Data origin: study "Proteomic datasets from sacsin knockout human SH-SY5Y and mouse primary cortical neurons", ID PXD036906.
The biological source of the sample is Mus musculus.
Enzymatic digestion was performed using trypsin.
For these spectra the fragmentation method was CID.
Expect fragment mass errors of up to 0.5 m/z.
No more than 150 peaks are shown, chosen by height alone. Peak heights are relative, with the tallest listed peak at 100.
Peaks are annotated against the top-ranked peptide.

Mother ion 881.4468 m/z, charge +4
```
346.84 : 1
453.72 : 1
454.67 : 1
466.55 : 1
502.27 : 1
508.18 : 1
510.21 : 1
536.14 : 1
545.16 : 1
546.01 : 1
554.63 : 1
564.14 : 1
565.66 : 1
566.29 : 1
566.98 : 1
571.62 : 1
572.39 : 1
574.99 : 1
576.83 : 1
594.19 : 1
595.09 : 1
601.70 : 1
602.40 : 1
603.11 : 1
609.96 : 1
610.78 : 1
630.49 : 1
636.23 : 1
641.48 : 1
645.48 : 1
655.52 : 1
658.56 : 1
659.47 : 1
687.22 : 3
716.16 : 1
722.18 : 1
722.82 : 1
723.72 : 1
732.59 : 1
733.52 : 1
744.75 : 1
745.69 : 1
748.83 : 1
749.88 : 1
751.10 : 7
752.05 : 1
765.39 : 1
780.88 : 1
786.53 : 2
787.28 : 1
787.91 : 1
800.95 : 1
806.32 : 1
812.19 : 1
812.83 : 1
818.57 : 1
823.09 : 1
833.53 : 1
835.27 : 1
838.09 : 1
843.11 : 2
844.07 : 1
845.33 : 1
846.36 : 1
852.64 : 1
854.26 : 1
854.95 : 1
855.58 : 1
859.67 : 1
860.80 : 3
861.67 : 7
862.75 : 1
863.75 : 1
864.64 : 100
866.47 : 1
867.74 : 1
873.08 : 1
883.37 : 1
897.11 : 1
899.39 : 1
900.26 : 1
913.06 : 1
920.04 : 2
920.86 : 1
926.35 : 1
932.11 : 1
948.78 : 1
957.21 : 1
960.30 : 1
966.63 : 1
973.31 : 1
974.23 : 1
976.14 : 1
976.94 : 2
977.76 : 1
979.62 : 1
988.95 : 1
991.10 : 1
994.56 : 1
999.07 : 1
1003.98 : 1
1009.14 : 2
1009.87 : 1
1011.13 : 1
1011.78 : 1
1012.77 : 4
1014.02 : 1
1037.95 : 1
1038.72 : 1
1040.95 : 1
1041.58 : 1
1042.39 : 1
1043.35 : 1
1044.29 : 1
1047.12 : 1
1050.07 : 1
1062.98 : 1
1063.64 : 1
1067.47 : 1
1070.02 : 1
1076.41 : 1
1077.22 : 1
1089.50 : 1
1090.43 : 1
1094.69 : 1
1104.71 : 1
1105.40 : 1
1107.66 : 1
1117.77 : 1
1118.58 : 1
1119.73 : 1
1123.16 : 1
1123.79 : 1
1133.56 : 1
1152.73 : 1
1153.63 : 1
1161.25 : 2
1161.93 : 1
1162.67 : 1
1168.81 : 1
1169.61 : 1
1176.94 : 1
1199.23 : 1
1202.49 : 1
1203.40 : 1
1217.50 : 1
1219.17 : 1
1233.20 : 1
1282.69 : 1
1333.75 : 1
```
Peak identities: 687.22 -> y16^2+ | 751.10 -> y18^2+ +GA | 786.53 -> y19^2+ +A | 843.11 -> y20^2+ +L | 1161.25 -> y25^2+
Proposed peptides: {"(+229.16)-IASAC(+57.02)LDELSC(+57.02)EFLLAGAGGAGAGAAPGPHLPSR": "weak, 60%"}
Measured neutral mass: 3521.758 Da